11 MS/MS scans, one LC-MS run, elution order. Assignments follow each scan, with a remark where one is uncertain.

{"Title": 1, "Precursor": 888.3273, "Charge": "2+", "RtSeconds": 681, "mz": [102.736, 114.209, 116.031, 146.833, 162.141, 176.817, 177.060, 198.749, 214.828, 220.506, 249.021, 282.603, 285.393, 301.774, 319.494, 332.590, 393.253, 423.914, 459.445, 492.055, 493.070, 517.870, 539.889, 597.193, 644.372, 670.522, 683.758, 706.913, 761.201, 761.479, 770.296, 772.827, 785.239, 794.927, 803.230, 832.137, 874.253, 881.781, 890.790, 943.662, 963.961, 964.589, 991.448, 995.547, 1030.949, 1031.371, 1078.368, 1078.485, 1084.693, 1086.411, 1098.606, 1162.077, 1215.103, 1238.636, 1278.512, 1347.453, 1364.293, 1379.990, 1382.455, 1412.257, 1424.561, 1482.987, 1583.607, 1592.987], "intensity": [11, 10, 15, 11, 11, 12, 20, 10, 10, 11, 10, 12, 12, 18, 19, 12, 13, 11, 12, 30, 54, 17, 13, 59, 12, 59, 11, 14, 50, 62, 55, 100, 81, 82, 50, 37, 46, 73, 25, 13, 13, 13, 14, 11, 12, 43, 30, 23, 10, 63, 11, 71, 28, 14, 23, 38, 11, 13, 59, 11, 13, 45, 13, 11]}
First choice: none found
Precursor neutral mass: 1774.640 Da

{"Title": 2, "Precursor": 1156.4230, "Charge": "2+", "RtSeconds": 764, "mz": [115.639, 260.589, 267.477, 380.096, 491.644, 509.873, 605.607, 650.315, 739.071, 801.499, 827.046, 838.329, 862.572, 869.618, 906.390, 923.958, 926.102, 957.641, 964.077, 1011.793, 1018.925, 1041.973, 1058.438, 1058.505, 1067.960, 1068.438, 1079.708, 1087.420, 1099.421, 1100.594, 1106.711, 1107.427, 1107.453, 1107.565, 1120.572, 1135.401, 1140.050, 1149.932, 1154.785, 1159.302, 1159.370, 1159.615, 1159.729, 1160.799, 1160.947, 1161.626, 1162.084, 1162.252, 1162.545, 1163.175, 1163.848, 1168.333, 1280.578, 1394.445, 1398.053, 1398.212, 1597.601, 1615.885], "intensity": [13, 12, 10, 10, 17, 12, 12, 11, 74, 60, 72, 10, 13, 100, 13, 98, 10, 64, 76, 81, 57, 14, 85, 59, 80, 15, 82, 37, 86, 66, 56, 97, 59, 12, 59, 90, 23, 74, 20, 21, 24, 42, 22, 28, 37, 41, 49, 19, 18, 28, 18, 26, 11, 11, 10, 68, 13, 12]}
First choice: no reliable match
Precursor neutral mass: 2310.831 Da

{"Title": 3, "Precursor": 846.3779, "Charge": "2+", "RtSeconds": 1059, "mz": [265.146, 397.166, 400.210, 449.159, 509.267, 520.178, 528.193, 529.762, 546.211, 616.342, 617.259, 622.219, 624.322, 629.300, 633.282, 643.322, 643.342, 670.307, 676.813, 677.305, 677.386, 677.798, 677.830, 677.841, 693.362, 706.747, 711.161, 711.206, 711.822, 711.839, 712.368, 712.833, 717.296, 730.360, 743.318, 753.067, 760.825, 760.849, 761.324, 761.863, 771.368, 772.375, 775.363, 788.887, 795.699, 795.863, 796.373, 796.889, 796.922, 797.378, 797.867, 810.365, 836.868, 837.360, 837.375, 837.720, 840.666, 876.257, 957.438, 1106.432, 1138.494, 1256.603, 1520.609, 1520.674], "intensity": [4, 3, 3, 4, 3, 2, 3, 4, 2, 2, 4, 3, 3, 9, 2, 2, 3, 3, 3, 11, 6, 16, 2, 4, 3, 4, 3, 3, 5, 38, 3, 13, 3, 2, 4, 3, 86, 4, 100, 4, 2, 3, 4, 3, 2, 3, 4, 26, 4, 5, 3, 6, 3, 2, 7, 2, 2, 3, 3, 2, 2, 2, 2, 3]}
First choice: no peptide assigned
Precursor neutral mass: 1690.741 Da

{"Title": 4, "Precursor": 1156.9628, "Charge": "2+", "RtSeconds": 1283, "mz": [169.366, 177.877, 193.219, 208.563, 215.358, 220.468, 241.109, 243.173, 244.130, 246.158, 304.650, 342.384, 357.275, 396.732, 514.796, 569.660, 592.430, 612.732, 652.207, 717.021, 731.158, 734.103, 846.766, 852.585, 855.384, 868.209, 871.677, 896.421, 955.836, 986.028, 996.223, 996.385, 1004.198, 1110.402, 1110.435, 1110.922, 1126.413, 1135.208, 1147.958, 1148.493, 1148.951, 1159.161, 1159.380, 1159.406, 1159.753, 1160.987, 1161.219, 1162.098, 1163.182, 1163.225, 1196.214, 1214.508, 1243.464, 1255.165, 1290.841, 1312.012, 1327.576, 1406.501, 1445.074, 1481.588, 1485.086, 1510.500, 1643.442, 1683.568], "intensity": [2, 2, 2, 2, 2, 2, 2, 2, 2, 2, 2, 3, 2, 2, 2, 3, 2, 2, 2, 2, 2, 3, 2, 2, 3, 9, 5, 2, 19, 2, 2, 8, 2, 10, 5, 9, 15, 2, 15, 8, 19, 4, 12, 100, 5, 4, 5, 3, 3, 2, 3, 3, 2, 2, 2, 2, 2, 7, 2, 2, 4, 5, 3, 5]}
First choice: none found
Precursor neutral mass: 2311.911 Da

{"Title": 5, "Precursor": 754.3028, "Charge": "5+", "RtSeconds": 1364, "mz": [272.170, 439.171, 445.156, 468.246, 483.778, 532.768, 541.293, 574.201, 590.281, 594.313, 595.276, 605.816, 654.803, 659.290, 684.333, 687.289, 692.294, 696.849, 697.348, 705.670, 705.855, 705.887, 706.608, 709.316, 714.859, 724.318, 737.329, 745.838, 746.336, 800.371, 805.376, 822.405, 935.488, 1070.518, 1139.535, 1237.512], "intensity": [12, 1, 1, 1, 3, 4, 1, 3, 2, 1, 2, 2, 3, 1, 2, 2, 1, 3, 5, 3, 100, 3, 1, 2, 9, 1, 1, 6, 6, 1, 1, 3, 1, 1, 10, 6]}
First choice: no confident match
Precursor neutral mass: 3766.478 Da

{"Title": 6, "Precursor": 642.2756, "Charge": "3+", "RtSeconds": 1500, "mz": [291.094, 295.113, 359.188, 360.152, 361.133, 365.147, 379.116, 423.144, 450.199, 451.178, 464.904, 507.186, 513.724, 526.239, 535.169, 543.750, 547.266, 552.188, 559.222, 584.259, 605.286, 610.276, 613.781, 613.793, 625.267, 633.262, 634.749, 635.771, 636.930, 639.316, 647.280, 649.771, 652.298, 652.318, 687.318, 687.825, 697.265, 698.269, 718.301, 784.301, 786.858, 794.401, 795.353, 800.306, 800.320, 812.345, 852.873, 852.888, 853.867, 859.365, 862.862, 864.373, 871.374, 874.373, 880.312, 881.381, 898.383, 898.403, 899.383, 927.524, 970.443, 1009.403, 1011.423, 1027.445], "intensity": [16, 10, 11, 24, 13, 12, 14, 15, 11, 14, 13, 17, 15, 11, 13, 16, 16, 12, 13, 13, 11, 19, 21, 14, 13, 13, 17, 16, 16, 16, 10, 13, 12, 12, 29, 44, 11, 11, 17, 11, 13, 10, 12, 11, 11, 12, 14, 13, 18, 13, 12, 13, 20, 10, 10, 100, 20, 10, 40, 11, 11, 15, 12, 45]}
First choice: no reliable match
Precursor neutral mass: 1923.805 Da

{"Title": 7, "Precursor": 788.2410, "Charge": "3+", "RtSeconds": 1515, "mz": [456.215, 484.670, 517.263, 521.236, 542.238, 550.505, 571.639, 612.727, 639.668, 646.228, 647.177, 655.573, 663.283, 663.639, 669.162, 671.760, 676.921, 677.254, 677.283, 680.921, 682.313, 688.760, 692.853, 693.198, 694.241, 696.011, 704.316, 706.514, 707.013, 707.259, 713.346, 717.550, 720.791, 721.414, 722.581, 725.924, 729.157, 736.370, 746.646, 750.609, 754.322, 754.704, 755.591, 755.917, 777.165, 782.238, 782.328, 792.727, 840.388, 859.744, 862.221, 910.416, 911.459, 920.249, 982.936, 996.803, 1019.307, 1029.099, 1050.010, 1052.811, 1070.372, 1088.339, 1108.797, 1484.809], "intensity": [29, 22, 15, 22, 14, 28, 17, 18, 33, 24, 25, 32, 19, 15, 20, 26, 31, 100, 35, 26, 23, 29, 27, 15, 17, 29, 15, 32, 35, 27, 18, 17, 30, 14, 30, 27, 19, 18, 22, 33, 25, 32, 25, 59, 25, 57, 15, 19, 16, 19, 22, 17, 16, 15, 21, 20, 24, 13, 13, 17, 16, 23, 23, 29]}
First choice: no reliable match
Precursor neutral mass: 2361.701 Da

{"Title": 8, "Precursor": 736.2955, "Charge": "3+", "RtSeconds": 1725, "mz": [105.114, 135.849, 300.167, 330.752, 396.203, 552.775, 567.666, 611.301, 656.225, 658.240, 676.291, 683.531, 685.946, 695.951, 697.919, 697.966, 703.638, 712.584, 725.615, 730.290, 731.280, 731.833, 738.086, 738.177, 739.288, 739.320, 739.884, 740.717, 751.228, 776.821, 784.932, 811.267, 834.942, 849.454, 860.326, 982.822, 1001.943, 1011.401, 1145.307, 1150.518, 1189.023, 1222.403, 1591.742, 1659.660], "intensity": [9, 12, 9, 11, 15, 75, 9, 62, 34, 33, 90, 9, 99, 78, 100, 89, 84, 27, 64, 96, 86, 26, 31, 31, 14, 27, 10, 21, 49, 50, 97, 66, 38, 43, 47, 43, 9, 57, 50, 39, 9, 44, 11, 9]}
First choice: no reliable match
Precursor neutral mass: 2205.865 Da

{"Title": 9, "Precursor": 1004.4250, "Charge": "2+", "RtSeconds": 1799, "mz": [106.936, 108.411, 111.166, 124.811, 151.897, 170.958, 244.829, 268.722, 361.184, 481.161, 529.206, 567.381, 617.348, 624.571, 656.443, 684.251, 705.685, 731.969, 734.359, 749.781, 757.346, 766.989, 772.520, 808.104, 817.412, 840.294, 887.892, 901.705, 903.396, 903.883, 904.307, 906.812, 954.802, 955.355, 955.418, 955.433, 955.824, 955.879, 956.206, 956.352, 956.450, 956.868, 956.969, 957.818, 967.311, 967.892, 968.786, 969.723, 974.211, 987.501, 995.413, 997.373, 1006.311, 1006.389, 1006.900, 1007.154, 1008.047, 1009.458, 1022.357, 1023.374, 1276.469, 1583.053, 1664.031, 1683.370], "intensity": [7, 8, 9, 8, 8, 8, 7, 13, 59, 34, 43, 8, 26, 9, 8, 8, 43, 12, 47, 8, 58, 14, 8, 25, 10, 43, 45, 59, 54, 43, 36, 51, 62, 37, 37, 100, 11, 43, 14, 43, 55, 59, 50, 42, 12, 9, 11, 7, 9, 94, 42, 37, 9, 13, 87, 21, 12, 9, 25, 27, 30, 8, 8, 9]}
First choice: no reliable match
Precursor neutral mass: 2006.835 Da

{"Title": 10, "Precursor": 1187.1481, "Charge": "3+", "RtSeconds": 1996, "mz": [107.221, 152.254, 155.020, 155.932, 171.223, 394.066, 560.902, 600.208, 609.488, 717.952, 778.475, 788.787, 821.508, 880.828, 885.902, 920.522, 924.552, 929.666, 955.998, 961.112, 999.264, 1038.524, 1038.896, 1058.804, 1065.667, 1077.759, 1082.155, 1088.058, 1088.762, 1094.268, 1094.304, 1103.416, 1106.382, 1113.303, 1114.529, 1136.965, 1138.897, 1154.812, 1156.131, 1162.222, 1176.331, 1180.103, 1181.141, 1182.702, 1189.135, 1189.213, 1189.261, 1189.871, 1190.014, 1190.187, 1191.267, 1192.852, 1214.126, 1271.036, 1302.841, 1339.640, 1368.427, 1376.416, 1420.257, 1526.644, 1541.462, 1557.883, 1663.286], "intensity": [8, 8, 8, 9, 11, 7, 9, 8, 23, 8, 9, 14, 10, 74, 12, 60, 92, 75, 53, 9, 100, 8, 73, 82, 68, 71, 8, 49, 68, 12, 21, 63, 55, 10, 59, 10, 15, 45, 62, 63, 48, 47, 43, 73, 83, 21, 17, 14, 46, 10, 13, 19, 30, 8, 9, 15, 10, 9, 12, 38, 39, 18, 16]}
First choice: no reliable match
Precursor neutral mass: 3558.422 Da

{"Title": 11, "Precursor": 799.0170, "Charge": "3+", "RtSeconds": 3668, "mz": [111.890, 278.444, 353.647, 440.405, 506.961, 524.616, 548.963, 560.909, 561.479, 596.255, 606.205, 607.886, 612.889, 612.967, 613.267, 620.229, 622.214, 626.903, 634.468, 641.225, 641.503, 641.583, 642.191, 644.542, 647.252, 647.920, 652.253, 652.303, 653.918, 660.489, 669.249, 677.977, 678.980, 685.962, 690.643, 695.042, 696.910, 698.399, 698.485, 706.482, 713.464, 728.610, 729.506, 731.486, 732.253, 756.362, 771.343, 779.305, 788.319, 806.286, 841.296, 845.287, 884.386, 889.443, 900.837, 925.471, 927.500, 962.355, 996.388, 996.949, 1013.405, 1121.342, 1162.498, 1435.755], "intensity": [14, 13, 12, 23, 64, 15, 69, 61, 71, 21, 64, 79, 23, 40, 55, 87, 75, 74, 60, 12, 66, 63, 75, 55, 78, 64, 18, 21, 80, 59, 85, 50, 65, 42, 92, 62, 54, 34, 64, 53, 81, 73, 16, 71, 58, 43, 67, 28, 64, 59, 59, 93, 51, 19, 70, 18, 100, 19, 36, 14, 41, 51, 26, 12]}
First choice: not identified
Precursor neutral mass: 2394.029 Da

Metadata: The sample was prepared from Homo sapiens. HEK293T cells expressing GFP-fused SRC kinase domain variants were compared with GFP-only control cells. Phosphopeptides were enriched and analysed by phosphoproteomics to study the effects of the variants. Experimental condition: strain: HEK293T; material: cell lysate; extract: TiO2 phosphopeptide enrichment. enzyme=trypsin.